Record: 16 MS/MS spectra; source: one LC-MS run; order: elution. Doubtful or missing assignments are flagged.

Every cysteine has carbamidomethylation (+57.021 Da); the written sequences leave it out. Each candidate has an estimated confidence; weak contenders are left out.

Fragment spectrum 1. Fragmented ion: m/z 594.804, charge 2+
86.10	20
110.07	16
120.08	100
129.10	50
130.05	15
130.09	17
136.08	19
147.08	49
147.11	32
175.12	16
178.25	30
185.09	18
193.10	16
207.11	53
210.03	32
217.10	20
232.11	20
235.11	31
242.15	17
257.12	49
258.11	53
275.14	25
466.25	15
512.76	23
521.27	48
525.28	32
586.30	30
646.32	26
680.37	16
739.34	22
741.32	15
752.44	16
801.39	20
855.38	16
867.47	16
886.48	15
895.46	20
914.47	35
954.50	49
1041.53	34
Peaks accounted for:
147.08: y1 +Q
275.14: y2 +Q
525.28: y4 +HL
752.44: y6 +KV
867.47: y7 +D
954.50: y8 +S
1041.53: y9 +S
521.27: y9(2+)
235.11: b2 +FS
801.39: b7
914.47: b8 +L
130.05: y1-17
257.12: y2-18
258.11: y2-17
217.10: b2-18
646.32: b6-18
512.76: b9-18(2+)
207.11: a2
886.48: a8
586.30: precursor-17(2+)
242.15: LQ internal
86.10: immonium L/I
110.07: immonium H
120.08: immonium F
Proposed sequence: FSSDKVHLQQ, secure, 99%

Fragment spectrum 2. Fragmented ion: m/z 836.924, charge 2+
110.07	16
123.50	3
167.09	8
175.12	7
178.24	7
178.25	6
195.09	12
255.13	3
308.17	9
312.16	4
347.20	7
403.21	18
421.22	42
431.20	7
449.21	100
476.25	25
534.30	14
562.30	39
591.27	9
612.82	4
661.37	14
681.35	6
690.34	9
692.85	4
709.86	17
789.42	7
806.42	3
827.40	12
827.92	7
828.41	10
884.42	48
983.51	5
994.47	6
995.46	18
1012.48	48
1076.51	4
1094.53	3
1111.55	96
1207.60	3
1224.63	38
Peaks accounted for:
175.12: y1 +R
347.20: y3 +TA
476.25: y4 +E
591.27: y5 +D
690.34: y6 +V
827.40: y7 +H
884.42: y8 +G
1012.48: y9 +Q
1111.55: y10 +V
1224.63: y11 +I
612.82: y11(2+)
681.35: y12(2+) +H
709.86: y13(2+) +G
255.13: b2 +(+26)-LD
312.16: b3 +G
449.21: b4 +H
562.30: b5 +I
661.37: b6 +V
789.42: b7 +Q
983.51: b9 +GH
994.47: y9-18
995.46: y9-17
1094.53: y10-17
1207.60: y11-17
431.20: b4-18
421.22: a4
534.30: a5
827.92: precursor-18(2+)
828.41: precursor-17(2+)
167.09: GH-28 internal
195.09: GH internal
308.17: GHI internal
110.07: immonium H
Proposed sequence: (+26)-LDGHIVQGHVDETAR, probable, 85%

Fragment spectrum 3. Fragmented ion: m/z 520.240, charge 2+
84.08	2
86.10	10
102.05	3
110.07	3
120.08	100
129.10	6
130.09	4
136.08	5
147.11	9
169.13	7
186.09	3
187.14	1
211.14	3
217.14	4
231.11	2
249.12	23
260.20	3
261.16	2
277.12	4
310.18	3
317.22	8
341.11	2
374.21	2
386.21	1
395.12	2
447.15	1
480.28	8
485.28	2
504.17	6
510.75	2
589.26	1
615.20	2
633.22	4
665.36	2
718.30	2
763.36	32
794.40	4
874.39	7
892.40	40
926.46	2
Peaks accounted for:
147.11: y1 +K
260.20: y2 +I
317.22: y3 +G
480.28: y4 +Y
763.36: y7 +D(-h2o)GE
892.40: y8 +E
277.12: b2 +FE
129.10: y1-18
130.09: y1-17
874.39: y8-18
249.12: a2
447.15: D(-h2o)GEY internal
84.08: immonium K-17
86.10: immonium L/I
102.05: immonium E
120.08: immonium F
136.08: immonium Y
Proposed sequence: FED(-h2o)GEYGIK, favoured, 70% or FEDGE(-h2o)YGIK, outside chance, 20%
Positional isomers that this scan does not fully resolve.

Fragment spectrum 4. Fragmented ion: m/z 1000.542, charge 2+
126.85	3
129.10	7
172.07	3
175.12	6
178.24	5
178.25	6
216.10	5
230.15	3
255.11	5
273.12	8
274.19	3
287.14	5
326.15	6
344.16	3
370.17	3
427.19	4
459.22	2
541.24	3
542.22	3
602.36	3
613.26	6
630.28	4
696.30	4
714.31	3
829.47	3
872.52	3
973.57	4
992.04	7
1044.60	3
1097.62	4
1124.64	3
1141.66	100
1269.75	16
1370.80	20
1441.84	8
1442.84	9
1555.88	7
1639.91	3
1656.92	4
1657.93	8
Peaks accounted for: -
Proposed sequence: unidentified

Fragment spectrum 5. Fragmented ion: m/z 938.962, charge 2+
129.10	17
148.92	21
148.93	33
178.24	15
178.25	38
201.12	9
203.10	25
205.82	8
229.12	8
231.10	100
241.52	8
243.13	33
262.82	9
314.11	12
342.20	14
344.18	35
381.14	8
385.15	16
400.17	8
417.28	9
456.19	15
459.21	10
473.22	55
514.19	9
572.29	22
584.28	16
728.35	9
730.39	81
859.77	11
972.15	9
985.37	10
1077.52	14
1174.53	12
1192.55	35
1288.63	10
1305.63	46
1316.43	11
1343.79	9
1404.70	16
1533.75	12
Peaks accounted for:
417.28: y4
1077.52: y9
1192.55: y10 +D
1305.63: y11 +L
1404.70: y12 +V
1533.75: y13 +E
231.10: b2 +TE
344.18: b3 +I
473.22: b4 +E
572.29: b5 +V
129.10: y1-18
730.39: y6-18
1174.53: y10-18
203.10: a2
201.12: EV-28 internal
229.12: EV internal
243.13: EI internal
342.20: IEV internal
Proposed sequence: TEIEVLDEAEW(ox)EAAKK, outside chance, 35%

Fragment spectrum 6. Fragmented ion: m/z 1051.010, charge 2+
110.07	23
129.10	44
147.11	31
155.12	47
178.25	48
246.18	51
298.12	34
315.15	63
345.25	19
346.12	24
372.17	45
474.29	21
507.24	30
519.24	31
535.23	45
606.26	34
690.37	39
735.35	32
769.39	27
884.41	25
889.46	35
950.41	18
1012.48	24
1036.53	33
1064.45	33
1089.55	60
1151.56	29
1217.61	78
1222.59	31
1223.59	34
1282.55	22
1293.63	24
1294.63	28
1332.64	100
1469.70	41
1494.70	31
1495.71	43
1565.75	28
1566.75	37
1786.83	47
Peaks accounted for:
1089.55: y10
1217.61: y12 +GA
1332.64: y13 +N(deam)
1469.70: y14 +H
735.35: y14(2+)
519.24: b4
769.39: b6 +LH
884.41: b7 +N(deam)
1012.48: b9 +GA
1565.75: y15-17
110.07: immonium H
1566.75: y15-17 M+1
Proposed sequence: FIEELHN(deam)GAPTTITNTGER, probable, 90%

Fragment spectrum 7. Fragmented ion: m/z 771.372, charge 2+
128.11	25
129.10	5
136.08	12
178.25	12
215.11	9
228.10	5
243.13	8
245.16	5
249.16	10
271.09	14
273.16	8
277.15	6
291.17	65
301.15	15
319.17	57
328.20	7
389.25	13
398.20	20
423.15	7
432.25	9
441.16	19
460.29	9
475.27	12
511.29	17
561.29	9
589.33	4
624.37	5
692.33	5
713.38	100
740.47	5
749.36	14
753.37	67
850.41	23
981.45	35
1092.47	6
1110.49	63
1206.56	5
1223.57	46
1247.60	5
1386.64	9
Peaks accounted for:
389.25: y4
460.29: y5 +A
589.33: y6 +E
749.36: y7 +C
850.41: y8 +T
981.45: y9 +M
1110.49: y10 +E
1223.57: y11 +I
1386.64: y12 +Y
319.17: b2 +(ac)-LY
432.25: b3 +I
561.29: b4 +E
692.33: b5 +M
129.10: y1-18
1092.47: y10-18
301.15: b2-18
128.11: a1
291.17: a2
243.13: IE internal
249.16: YI-28 internal
277.15: YI internal
136.08: immonium Y
Proposed sequence: (ac)-LYIEMTCEAGGKK, favoured, 80%

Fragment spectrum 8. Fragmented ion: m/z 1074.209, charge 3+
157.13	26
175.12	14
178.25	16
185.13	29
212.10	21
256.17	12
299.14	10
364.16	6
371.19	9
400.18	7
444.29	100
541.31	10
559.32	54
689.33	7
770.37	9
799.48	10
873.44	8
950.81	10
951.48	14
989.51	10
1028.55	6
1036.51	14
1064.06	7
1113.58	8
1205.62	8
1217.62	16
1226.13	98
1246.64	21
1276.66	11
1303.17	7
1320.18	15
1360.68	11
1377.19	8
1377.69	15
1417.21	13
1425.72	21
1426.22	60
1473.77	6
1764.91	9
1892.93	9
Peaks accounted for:
175.12: y1 +R
444.29: y4 +GVL
559.32: y5 +N(deam)
873.44: y8 +AQD
1036.51: y9 +Y
1246.64: y11 +PL
1360.68: y12 +N
1473.77: y13 +I
1764.91: y16 +PGH
989.51: y18(2+) +GR
1113.58: y20(2+) +TF
1226.13: y22(2+) +PQ
1276.66: y23(2+) +T
1320.18: y24(2+) +S
1377.19: y25(2+) +N
1425.72: y26(2+) +P
185.13: b2 +AL
256.17: b3 +A
371.19: b4 +D
770.37: b8
1217.62: y22-17(2+)
1417.21: y26-17(2+)
157.13: a2
212.10: PN internal
299.14: PNS internal
400.18: PNST internal
1377.69: y25(2+) M+1
1426.22: y26(2+) M+1
Proposed sequence: ALADPNSTPQTFGRPGHINPLYAQDN(deam)GVLR, secure, 99%

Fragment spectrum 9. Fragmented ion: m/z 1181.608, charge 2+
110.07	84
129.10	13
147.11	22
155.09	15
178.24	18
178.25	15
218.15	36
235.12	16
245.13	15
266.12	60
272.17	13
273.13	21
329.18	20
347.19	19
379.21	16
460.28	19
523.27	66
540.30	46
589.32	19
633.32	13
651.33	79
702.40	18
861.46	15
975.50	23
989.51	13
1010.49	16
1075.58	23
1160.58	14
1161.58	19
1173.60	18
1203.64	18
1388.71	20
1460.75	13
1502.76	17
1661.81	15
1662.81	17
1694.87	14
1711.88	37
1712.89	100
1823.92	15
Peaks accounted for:
147.11: y1 +K
218.15: y2 +A
347.19: y3 +E
460.28: y4 +I
589.32: y5 +E
702.40: y6 +I
1160.58: y11
1711.88: y17
273.13: b2 +(ac)-VM
523.27: b4 +IH
651.33: b5 +Q
861.46: b7 +PL
975.50: b9 +GG
129.10: y1-18
329.18: y3-18
1694.87: y17-17
633.32: b5-18
245.13: a2
266.12: HQ internal
379.21: IHQ internal
110.07: immonium H
1161.58: y11 M+1
Proposed sequence: (ac)-VMIHQPLGGVQGQASDIEIEAK, probable, 85%

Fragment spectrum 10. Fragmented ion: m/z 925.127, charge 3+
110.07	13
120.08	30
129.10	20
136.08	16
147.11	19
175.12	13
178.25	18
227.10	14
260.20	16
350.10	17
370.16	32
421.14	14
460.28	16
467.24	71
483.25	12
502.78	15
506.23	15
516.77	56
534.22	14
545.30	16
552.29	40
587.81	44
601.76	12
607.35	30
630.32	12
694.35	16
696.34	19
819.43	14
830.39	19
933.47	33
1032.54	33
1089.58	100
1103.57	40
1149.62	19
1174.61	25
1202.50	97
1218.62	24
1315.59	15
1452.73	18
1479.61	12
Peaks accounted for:
147.11: y1 +K
260.20: y2 +I
460.28: y4 +AE
607.35: y5 +F
1089.58: y9
545.30: y9(2+)
1218.62: y10 +E
1452.73: y12 +SF
819.43: b7
933.47: b8 +N
467.24: b8(2+)
1032.54: b9 +V
516.77: b9(2+)
1103.57: b10 +A
552.29: b10(2+)
1174.61: b11 +A
587.81: b11(2+)
129.10: y1-18
227.10: EP internal
370.16: PEE(me) internal
483.25: PEE(me)I internal
630.32: PEE(me)IF internal
110.07: immonium H
120.08: immonium F
Proposed sequence: LIHHNGFNVAAM(ox)SFEPEE(me)IFAEIK, uncertain, 45% or LIHHNGFNVAAM(ox)SFEPE(me)EIFAEIK, uncertain, 45%
Positional isomers that this scan does not fully resolve.

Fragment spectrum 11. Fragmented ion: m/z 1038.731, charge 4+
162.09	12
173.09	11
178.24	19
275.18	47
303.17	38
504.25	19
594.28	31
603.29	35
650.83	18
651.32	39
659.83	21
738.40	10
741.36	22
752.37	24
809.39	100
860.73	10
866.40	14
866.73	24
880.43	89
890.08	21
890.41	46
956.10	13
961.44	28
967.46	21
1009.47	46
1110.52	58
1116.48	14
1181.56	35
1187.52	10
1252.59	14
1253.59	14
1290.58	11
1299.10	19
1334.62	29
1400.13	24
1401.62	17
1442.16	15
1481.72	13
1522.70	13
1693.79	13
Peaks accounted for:
504.25: y4
651.32: y5 +F
752.37: y6 +T
809.39: y7 +G
880.43: y8 +A
1009.47: y9 +E
1110.52: y10 +T
1181.56: y11 +A
1252.59: y12 +A
303.17: b2 +(+26)-IY
738.40: b6
967.46: b9 +GGD
603.29: b11(2+) +HT
659.83: b12(2+) +I
1481.72: b13 +Y
741.36: b13(2+)
1693.79: b15 +PD
1299.10: b22(2+)
866.40: b22(3+)
1334.62: b23(2+) +A
890.08: b23(3+)
1400.13: b24(2+) +M
594.28: b11-18(2+)
650.83: b12-18(2+)
1290.58: b22-17(2+)
1442.16: b25-17(2+)
275.18: a2
173.09: TA internal
866.73: b22(3+) M+1
890.41: b23(3+) M+1
1253.59: y12 M+1
Proposed sequence: (+26)-IYIANHGGDHTIYPDCRPDFIDAMTAATEAGTFNNTR, favoured, 80%

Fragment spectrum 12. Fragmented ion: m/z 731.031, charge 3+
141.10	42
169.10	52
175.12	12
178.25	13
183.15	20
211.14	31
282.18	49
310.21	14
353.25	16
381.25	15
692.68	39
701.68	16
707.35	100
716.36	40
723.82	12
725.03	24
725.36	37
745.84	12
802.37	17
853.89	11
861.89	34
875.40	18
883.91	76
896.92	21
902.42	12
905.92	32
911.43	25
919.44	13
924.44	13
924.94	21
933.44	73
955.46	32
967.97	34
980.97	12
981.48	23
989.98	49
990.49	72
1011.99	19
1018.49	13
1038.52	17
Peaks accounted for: -
Proposed sequence: unidentified

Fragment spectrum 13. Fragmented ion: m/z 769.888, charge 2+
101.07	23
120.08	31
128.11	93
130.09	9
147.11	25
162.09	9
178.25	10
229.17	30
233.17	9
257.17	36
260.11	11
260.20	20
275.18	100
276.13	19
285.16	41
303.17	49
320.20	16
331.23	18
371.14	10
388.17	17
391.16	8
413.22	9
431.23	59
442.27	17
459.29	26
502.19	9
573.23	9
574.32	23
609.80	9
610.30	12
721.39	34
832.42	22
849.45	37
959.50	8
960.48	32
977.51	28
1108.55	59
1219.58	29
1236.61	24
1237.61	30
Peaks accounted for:
147.11: y1 +K
260.20: y2 +L
331.23: y3 +A
459.29: y4 +Q
574.32: y5 +D
721.39: y6 +F
849.45: y7 +Q
977.51: y8 +Q
1108.55: y9 +M
1236.61: y10 +Q
303.17: b2 +(ac)-LF
431.23: b3 +Q
130.09: y1-17
442.27: y4-17
832.42: y7-17
959.50: y8-18
960.48: y8-17
1219.58: y10-17
609.80: y10-18(2+)
285.16: b2-18
413.22: b3-18
128.11: a1
275.18: a2
260.11: QM internal
276.13: FQ internal
388.17: QMQ internal
391.16: QFD internal
101.07: immonium Q
120.08: immonium F
610.30: y10-18(2+) M+1
1237.61: y10 M+1
Proposed sequence: (ac)-LFQMQQFDQALK, favoured, 80%

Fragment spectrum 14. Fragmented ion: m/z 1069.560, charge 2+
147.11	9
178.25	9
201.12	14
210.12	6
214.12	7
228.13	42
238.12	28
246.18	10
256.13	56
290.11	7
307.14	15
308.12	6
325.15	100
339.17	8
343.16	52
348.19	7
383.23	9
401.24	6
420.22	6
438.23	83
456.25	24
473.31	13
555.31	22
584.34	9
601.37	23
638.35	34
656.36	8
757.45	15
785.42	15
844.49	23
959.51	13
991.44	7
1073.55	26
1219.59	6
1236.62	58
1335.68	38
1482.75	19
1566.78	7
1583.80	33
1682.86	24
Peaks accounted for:
147.11: y1 +K
246.18: y2 +V
473.31: y4 +QV
601.37: y5 +Q
757.45: y7 +GV
844.49: y8 +S
959.51: y9 +D
1073.55: y10 +N
1236.62: y11 +Y
1335.68: y12 +V
1482.75: y13 +F
1583.80: y14 +T
1682.86: y15 +V
256.13: b2 +(ac)-NV
343.16: b3 +S
456.25: b4 +I
555.31: b5 +V
656.36: b6 +T
584.34: y5-17
1219.59: y11-17
1566.78: y14-17
238.12: b2-18
325.15: b3-18
438.23: b4-18
638.35: b6-18
785.42: b7-18
228.13: a2
201.12: SI internal
348.19: VTF internal
401.24: SIVT internal
Proposed sequence: (ac)-NVSIVTFVYNDSGVQQVVK, probable, 90%

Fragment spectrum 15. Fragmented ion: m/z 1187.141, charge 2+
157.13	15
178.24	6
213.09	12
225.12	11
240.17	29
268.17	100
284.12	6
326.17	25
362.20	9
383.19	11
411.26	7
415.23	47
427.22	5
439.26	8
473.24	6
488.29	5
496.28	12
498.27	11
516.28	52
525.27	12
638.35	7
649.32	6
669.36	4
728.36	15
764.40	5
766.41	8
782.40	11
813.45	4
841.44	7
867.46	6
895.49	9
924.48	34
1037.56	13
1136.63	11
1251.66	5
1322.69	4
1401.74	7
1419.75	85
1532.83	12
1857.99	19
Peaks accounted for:
362.20: y3 +SQK
525.27: y4 +Y
638.35: y5 +I
766.41: y6 +Q
867.46: y7 +T
924.48: y8 +G
1037.56: y9 +I
1136.63: y10 +V
1251.66: y11 +D
1322.69: y12 +A
1419.75: y13 +P
1532.83: y14 +L
1857.99: y17 +PDL
268.17: b2 +(+26)-IQ
415.23: b3 +F
516.28: b4 +T
728.36: b6 +PD
841.44: b7 +L
1401.74: y13-18
498.27: b4-18
240.17: a2
488.29: a4
813.45: a7
213.09: PD internal
284.12: PAD internal
326.17: PDL internal
383.19: PADV internal
427.22: TPDL internal
439.26: PDLL internal
496.28: PADVI internal
Proposed sequence: (+26)-IQFTPDLLPADVIGTQIYSQK, probable, 90%

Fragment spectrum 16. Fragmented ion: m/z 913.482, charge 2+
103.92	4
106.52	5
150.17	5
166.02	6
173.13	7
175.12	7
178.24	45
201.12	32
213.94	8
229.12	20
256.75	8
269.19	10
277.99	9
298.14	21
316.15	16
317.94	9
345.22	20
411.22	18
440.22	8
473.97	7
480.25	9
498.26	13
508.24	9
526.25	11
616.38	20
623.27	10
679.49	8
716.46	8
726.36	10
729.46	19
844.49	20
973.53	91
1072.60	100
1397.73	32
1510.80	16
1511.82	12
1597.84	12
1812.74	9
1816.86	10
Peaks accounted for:
175.12: y1 +R
345.22: y3 +VA
616.38: y6 +ATV
729.46: y7 +I
844.49: y8 +D
973.53: y9 +E
1072.60: y10 +V
1397.73: y13 +N(-nh3)DI
1510.80: y14 +L
1597.84: y15 +S
229.12: b2 +DL
316.15: b3 +S
526.25: b5 +LN(-nh3)
298.14: b3-18
411.22: b4-18
508.24: b5-18
623.27: b6-18
201.12: a2
498.26: a5
Proposed sequence: DLSLN(-nh3)DIVEDIATVVAR, favoured, 75%

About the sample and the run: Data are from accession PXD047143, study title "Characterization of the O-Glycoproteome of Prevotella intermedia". Derived from Prevotella intermedia ATCC 25611 = DSM 20706. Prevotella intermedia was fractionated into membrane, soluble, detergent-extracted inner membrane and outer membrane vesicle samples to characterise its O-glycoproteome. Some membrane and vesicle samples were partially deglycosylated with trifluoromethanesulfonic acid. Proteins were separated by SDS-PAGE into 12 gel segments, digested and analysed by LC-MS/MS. Sample details: strain: ATCC 25611. Proteins were digested with trypsin. Run on Orbitrap Fusion Lumos, fragmented with HCD.